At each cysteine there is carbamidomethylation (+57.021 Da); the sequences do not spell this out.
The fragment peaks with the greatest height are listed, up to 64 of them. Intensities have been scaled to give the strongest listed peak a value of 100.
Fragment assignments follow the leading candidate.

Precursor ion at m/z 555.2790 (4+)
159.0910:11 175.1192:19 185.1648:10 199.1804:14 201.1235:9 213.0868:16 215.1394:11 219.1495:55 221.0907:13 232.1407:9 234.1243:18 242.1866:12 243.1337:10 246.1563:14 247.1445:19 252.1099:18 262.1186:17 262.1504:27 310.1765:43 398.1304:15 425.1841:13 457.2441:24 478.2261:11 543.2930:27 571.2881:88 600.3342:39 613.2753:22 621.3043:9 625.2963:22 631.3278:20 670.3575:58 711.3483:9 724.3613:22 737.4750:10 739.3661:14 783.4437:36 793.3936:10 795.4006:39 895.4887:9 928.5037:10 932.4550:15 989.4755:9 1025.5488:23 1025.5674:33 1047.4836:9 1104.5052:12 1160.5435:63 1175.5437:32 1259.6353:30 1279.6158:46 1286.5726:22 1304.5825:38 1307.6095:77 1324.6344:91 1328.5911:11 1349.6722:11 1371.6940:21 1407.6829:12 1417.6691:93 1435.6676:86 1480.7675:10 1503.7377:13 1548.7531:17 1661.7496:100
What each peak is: y2 +YK (310.1765); y3 +F (457.2441); y4 +N (571.2881); y5 +V (670.3575); y6 +L (783.4437); b2 +LK (242.1866); b9 (1160.5435); b10 +F (1307.6095); b11 +Q (1435.6676); b12 +L (1548.7531); b11-H2O (1417.6691); a10 (1279.6158); a11 (1407.6829); int. NFY (425.1841)
Proposed peptides: {"LKEVM[+15.9949]EYHNFQLVNFYK": "99%"}
Mods: oxidation on M5
Formula: C104H152N24O28S
Theoretical neutral mass: 2217.0929 Da
Intensity explained: 39%
Bonds covered: 8 of 16
Taxon: Enterobacter cloacae
Order not shown by the fragments: L1-K2, E3-N9, Y16-K17

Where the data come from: The sample comes from Enterobacter cloacae. Proteins were digested with trypsin. Which instrument? Q Exactive Plus. Note that fragments of known charge are reported as if singly charged.